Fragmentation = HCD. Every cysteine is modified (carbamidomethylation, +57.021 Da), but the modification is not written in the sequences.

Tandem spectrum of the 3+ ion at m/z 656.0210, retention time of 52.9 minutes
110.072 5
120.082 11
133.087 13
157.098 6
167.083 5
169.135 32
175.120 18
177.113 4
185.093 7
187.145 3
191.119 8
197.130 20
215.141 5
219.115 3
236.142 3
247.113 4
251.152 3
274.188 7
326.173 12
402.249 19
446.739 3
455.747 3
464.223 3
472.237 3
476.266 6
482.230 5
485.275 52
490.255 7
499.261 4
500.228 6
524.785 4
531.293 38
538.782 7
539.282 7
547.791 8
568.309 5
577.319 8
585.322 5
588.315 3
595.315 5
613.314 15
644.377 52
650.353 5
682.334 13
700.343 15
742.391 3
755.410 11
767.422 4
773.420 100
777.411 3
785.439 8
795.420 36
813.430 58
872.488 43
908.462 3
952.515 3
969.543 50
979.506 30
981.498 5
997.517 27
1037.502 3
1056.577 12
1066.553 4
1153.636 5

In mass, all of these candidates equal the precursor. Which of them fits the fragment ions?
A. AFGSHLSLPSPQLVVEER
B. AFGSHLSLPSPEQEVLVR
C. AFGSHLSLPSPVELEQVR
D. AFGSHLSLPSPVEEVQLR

Candidate C, AFGSHLSLPSPVELEQVR. Matching the b and y ions to the spectrum gives 17 for A, 17 for B, 21 for C and 18 for D.

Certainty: confident
Peak identities:
773.42  y6
813.43  b8
644.38  y5
485.28  y8^2+
969.54  y8
872.49  y7
531.29  y4
795.42  b8-18
169.14  PV-28 internal
979.51  b10-18
997.52  b10
197.13  PV internal
402.25  y3
175.12  y1
700.34  b7
613.31  b6
682.33  b7-18
326.17  PVE internal
1056.58  y9
120.08  immonium F
755.41  y6-18
191.12  a2
577.32  y10^2+
547.79  b11^2+
785.44  a8
538.78  b11-18^2+
539.28  b11-18^2+ iso1
185.09  PS internal
274.19  y2
490.26  b10-18^2+
500.23  b5
476.27  y8-18^2+
157.10  PS-28 internal
650.35  parent-17^3+
1153.64  y10
568.31  y10-18^2+
585.32  a6
167.08  PS-18 internal
110.07  immonium H
499.26  b10^2+
588.32  b12-18^2+
219.12  b2
455.75  b9^2+
472.24  a5
251.15  HL internal
446.74  b9-18^2+
952.52  y8-17